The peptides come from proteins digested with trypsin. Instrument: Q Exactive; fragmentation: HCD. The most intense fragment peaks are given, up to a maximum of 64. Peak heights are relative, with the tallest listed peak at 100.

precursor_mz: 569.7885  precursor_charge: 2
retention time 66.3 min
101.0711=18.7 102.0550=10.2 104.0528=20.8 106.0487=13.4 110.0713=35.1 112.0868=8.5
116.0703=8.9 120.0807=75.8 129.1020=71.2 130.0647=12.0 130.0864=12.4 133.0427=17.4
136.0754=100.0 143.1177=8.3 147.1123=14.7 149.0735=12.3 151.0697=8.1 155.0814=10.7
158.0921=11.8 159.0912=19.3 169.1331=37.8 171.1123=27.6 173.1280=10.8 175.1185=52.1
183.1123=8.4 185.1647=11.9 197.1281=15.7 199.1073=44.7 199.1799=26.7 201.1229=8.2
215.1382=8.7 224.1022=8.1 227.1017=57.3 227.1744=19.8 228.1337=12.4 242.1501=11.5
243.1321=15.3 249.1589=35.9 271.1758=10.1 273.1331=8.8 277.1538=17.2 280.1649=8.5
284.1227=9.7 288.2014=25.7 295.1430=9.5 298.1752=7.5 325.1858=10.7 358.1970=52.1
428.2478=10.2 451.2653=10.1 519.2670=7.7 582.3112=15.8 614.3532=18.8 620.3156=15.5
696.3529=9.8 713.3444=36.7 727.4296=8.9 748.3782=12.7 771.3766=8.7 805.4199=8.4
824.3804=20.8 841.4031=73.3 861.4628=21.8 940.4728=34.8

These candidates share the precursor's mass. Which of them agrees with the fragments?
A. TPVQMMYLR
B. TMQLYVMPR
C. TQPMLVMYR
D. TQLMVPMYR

A
Match counts for b and y ions: 10 for A, 2 for B, 2 for C and 2 for D.

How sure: 0.99
Explained peaks: 136.0754 is imm Y | 841.4031 is y6 | 175.1185 is y1 | 199.1073 is b2 | 713.3444 is y5 | 940.4728 is y7 | 171.1123 is a2 | 288.2014 is y2 | 104.0528 is imm M | 824.3804 is y6-NH3 | 101.0711 is imm Q | 582.3112 is y4 | 158.0921 is y1-NH3 | 325.1858 is int(PVQ) | 451.2653 is y3 | 271.1758 is y2-NH3 | 280.1649 is b3-H2O | 112.0868 is imm R-NH3 | 519.2670 is y8++ | 298.1752 is b3